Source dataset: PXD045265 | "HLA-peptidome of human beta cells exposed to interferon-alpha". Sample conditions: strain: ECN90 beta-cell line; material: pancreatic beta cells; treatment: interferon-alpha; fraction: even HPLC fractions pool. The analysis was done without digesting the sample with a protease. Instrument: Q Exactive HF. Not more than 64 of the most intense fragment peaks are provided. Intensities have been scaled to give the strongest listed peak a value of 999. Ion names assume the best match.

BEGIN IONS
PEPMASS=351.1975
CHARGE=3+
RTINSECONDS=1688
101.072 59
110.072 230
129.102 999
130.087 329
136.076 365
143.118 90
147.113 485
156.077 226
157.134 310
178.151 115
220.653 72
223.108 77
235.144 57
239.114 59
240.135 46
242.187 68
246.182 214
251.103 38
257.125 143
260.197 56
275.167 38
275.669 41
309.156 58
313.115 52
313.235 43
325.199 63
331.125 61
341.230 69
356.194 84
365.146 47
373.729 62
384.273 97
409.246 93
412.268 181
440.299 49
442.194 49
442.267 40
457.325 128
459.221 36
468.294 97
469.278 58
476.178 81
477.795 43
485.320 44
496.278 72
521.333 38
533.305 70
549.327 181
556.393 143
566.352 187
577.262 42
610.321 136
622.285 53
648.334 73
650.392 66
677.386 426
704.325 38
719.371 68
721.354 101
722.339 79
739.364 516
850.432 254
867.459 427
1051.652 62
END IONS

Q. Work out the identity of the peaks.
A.
| m/z | ion |
|---|---|
| 129.102 | y1-H2O |
| 130.087 | y1-NH3 |
| 136.076 | imm. Y |
| 147.113 | y1 |
| 157.134 | a2 |
| 246.182 | y2 |
| 313.115 | internal ENS-H2O |
| 331.125 | internal ENS |
| 365.146 | internal NSY |
| 409.246 | y3 |
| 442.267 | b4 |
| 459.221 | internal KENS |
| 496.278 | y4 |
| 610.321 | y5 |
| 721.354 | y6-H2O |
| 722.339 | y6-NH3 |
| 739.364 | y6 |
| 850.432 | y7-NH3 |
| 867.459 | y7 |

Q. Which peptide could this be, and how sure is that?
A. ALKENSYVK, 99%

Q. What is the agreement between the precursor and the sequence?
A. Calc. m/z 351.1976, error -0.3 ppm.

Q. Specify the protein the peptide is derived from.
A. Tropomodulin-1 (TMOD1, P28289), residues 219 to 227.

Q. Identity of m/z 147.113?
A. That's y1 at m/z 147.113, in other words the last residue (K), charge 1+.

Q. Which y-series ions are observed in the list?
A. y1, y2, y3, y4, y5, y6 and y7.